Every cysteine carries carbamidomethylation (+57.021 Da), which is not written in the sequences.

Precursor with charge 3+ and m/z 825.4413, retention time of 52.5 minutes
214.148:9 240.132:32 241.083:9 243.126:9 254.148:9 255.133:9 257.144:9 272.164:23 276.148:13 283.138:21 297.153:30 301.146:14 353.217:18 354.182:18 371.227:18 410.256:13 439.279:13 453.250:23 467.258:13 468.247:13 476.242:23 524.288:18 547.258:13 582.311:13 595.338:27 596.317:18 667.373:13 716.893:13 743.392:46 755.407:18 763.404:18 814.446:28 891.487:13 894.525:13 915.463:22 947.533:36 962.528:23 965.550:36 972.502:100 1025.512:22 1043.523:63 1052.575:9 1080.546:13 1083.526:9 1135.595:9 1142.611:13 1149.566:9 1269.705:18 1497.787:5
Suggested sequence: LASVPAGGAVAAPAAGAVAGTAPVAAEEK, strong
PTMs: none | Theoretical neutral mass: 2473.3177 Da | Bond coverage: 11 of 28 | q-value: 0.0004 | From protein: Large ribosomal subunit protein P2 (A0A8C7SJD8) | Organism: Oncorhynchus mykiss | Observed mass: 2473.302 Da | Order not shown by the fragments: L1-S3, P5-A11, P13-A17, P23-A25, A26-K29
Assigned peaks: 254.148: b3-H2O+; 272.164: b3+; 353.217: b4-H2O+; 354.182: int. PAGGA; 371.227: b4+; 453.250: int. PAGGAV; 468.247: int. PVAAE; 476.242: y4+; 743.392: y7+; 755.407: y17++; 814.446: y8+; 894.525: b11+; 915.463: y9+; 947.533: b12-H2O+; 965.550: b12+; 972.502: y10+; 1025.512: y11-H2O+; 1043.523: y11+; 1052.575: y25++; 1142.611: y12+

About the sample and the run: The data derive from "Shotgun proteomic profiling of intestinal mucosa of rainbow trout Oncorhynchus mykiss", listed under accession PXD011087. The sample is from Oncorhynchus mykiss. The sample: material: posterior intestinal mucosa; treatment: mock exposure (sterile tryptic soya broth); time: 3 days post exposure; extract: FASP tryptic digest. Digestion of the proteins employed trypsin. MS/MS acquired on TripleTOF 5600.